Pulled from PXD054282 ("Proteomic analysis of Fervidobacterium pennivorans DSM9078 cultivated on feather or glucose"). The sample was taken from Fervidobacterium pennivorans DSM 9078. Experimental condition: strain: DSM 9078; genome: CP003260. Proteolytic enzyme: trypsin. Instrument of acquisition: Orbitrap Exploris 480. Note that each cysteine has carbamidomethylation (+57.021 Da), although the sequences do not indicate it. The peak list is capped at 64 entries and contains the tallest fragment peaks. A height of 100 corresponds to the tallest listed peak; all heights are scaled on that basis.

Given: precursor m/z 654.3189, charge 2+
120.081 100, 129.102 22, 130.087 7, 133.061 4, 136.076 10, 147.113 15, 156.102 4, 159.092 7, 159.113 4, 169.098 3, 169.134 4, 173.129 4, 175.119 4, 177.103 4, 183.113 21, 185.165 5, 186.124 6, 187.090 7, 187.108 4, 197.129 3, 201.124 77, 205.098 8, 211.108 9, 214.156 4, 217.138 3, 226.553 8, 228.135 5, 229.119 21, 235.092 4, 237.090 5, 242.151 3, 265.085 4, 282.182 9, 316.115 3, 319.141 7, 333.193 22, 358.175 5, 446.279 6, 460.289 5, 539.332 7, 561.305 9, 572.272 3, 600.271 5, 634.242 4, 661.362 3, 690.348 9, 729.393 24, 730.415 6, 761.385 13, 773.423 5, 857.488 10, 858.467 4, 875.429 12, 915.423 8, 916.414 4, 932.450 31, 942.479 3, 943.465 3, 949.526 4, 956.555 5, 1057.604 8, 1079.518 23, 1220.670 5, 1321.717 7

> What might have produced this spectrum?
- EVFGNAEDIWK, confident, 99%

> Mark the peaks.
120.081 → immonium F
129.102 → y1-H2O
130.087 → y1-NH3
147.113 → y1
159.092 → immonium W
177.103 → internal-FG-CO
201.124 → a2
205.098 → internal-FG
211.108 → b2-H2O
229.119 → b2
316.115 → internal-AED
319.141 → internal-FGN
333.193 → y2
358.175 → b3-H2O
446.279 → y3
561.305 → y4
690.348 → y5
761.385 → y6
875.429 → y7
915.423 → y8-NH3
932.450 → y8
1079.518 → y9
Likely also present: VSLVQLTYTVKPGDTLAR [z=3] - y1 175.119, b2 187.108, y4 460.289, y7 729.393, y8 857.488, y9 956.555, y10 1057.604, y11 1220.670, y12 1321.717